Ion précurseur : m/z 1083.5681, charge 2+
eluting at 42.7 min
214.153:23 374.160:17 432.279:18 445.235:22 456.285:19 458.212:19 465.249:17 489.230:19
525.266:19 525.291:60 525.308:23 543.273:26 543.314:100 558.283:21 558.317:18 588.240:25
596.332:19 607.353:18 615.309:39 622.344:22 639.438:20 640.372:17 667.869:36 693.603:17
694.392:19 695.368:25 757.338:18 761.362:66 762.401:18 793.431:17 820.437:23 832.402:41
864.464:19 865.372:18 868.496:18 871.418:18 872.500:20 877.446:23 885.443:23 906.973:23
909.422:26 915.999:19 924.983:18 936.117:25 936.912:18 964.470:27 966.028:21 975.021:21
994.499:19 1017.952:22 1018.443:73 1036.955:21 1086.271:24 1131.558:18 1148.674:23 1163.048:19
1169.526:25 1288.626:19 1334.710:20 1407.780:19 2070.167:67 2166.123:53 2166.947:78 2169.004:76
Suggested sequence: LQTLSPPAQVIGEAPATSSVAE, fairly high, 85%; else anything else, very low, 15%
Mods: none
Mass error: +0.0 ppm
Matched intensity: 24%
Backbone bonds with an ion: 7 of 21
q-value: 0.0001
Specificity: one end was not made by the enzyme
Fragment assignments:
214.153 a2+
456.285 b4+
525.308 b5-H2O+
543.314 b5+
622.344 b6-H2O+
640.372 b6+
761.362 y8+
832.402 y9+
1131.558 y12+
1148.674 b11+
1334.710 b13+
2166.123 precursor+

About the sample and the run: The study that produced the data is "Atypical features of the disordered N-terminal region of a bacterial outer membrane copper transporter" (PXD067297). Taxonomy: Caulobacter vibrioides NA1000. Experimental condition: strain: NA1000; medium: PYE. The digestion used trypsin. These spectra were measured on timsTOF Pro.